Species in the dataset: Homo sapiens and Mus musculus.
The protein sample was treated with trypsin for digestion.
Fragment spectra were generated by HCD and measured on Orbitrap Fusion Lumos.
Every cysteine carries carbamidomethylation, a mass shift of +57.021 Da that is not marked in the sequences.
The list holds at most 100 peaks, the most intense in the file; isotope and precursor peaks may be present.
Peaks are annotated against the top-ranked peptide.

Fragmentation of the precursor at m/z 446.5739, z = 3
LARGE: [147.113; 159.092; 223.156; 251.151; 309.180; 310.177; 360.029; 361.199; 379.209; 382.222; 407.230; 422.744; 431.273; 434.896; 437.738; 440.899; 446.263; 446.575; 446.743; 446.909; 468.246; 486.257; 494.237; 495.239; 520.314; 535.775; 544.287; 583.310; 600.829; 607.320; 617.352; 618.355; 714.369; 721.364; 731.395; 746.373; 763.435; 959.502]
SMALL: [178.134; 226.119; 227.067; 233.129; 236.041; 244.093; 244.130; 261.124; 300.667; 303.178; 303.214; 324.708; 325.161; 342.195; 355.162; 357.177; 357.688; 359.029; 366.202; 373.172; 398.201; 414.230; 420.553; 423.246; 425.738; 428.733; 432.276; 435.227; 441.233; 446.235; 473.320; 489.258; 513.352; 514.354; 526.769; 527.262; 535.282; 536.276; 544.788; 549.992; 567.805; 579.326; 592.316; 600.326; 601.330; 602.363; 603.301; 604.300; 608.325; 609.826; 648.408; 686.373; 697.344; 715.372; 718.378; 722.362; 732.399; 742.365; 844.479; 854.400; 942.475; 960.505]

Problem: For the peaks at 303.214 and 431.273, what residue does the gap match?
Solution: The gap amounts to 128.059; the matching residue is glutamine (Q) at residue mass 128.059.

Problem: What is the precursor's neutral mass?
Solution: First m/z − 1.00728, then × 3: 1336.700 Da.

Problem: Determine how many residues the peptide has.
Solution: A total of 10 residues.

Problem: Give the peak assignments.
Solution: 147.113 is y(1), 159.092 is immonium W, 223.156 is a(2), 244.093 is int QD, 251.151 is b(2), 300.667 is y(4)-17(2+), 303.214 is y(2), 309.180 is y(4)(2+), 357.177 is int IQD, 357.688 is y(5)-17(2+), 361.199 is b(3)-18, 366.202 is y(5)(2+), 379.209 is b(3), 414.230 is y(6)-17(2+), 422.744 is y(6)(2+), 423.246 is y(6)(2+) isotope, 431.273 is y(3), 432.276 is y(3) isotope, 440.899 is precursor-17(3+), 441.233 is precursor-17(3+) isotope, 446.575 is precursor(3+), 446.909 is precursor(3+) isotope, 494.237 is b(4), 495.239 is b(4) isotope, 535.282 is y(8)-18(2+), 535.775 is y(8)-17(2+), 536.276 is y(8)-17(2+) isotope, 544.287 is y(8)(2+), 544.788 is y(8)(2+) isotope, 579.326 is a(5), 592.316 is y(9)-17(2+), 600.326 is y(4)-17, 600.829 is y(9)(2+), 601.330 is y(9)(2+) isotope, 607.320 is b(5), 608.325 is b(5) isotope, 617.352 is y(4), 618.355 is y(4) isotope, 714.369 is y(5)-17, 715.372 is y(5)-17 isotope, 721.364 is b(6), 722.362 is b(6) isotope, 731.395 is y(5), 732.399 is y(5) isotope, 844.479 is y(6), 942.475 is y(7)-17, 959.502 is y(7), 960.505 is y(7) isotope

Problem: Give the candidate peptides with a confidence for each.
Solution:
- HIQDLNWQRK | almost certain